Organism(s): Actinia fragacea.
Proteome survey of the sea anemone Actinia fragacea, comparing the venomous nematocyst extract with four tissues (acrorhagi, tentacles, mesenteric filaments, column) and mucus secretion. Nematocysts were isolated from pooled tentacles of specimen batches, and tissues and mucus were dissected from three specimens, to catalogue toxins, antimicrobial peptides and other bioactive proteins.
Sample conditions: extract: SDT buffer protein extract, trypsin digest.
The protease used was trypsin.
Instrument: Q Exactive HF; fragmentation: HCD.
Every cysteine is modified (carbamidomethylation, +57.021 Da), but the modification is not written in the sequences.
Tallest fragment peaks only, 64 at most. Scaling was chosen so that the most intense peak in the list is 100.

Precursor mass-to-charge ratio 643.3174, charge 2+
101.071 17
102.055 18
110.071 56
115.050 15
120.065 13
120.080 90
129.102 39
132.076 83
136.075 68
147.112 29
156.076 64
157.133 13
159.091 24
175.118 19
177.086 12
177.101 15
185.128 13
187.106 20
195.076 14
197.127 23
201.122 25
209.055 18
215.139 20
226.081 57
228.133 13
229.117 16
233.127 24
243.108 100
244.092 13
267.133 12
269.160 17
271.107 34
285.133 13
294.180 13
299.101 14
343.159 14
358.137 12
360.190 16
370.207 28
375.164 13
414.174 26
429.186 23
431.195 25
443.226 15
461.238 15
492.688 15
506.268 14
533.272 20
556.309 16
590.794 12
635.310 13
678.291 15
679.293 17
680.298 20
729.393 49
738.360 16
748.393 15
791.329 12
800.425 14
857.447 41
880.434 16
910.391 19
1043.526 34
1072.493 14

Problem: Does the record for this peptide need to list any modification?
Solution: No, none.

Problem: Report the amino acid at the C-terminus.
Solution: Histidine, H.

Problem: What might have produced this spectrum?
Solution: NQWGAPVYTLH
Reliability: 99%
Other possibilities: none close

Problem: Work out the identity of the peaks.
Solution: 101.071 (Q immonium); 110.071 (H immonium); 136.075 (Y immonium); 156.076 (y1); 159.091 (W immonium); 226.081 (b2-NH3); 243.108 (b2); 269.160 (y2); 360.190 (int. PVY); 370.207 (y3); 429.186 (b3); 461.238 (int. PVYT); 533.272 (y4); 729.393 (y6); 800.425 (y7); 857.447 (y8); 1043.526 (y9)

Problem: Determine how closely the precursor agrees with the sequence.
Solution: Calculation gives m/z 643.3198, hence an error of -3.8 ppm.

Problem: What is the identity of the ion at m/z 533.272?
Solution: The signal at m/z 533.272 corresponds to y4, namely the last 4 residues (YTLH), charge 1+.

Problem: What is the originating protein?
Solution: APOBEC1 complementation factor-like isoform X1 (LOC116308677, A0A6P8J4N6, Actinia tenebrosa), residues 478 to 488.

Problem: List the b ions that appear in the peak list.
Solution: b2 and b3.